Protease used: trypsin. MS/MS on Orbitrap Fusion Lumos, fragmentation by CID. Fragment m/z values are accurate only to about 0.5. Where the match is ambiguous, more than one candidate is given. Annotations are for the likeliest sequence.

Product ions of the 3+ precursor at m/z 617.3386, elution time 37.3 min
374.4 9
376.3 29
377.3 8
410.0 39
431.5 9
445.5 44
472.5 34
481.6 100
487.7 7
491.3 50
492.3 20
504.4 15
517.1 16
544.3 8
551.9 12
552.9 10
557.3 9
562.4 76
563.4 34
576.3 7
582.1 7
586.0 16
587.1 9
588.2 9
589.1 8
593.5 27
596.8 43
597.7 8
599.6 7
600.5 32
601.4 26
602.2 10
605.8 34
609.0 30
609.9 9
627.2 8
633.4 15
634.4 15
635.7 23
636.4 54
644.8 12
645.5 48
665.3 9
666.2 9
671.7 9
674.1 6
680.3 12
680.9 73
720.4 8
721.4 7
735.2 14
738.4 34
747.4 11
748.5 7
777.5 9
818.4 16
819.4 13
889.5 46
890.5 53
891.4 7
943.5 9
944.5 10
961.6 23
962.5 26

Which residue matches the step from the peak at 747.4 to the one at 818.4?
Delta = 71.0; match: alanine (A) (residue mass 71.0).

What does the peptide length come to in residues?
17 residues long.

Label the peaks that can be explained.
y1+	376.3
y2+	491.3
y3+	562.4
y4+	633.4
y5+	720.4
y6+	777.5
y8+	961.6
y8++	481.6
y9++	517.1
y11++	609.0
b7+	747.4
b7++	374.4
b8+	818.4
b8++	410.0
b9+	889.5
b9++	445.5
b14++	644.8
y3-H2O+	544.3
y8-NH3+	944.5
y1+ 13C	377.3
y2+ 13C	492.3
y3+ 13C	563.4
b7+ 13C	748.5

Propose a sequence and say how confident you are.
RSGVAYIAAPSGSAADK(tmt) [99%]

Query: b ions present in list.
b7, b8, b9 and b14.